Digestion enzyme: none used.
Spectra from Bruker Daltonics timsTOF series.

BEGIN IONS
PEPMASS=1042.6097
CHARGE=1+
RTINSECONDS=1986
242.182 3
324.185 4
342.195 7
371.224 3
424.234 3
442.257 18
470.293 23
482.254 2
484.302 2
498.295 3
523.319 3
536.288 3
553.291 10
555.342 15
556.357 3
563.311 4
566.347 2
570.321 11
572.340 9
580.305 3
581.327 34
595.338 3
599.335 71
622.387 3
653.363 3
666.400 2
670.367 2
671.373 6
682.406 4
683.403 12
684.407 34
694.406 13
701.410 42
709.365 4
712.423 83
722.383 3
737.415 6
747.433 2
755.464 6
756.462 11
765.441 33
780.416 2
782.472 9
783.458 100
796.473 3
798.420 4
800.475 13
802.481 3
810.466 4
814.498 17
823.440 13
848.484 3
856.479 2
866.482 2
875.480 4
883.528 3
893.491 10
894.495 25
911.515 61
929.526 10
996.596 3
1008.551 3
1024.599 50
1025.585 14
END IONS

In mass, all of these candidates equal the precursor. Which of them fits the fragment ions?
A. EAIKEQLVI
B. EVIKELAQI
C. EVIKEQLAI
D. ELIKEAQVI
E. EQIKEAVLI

The answer is EVIKELAQI, option B. Matched ions (b and y): 2 for A, 8 for B, 6 for C, 4 for D and 2 for E.

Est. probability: 99%
Peak identities:
242.182  IK internal
342.195  b3
371.224  IKE internal
442.257  KELA internal
470.293  b4
484.302  IKEL internal
581.327  b5-H2O
599.335  b5
683.403  y6-H2O
694.406  b6-H2O
701.410  y6
712.423  b6
755.464  a7
765.441  b7-H2O
783.458  b7
796.473  y7-H2O
814.498  y7
883.528  a8
893.491  b8-H2O
894.495  b8-NH3
911.515  b8
1024.599  precursor-H2O
1025.585  precursor-NH3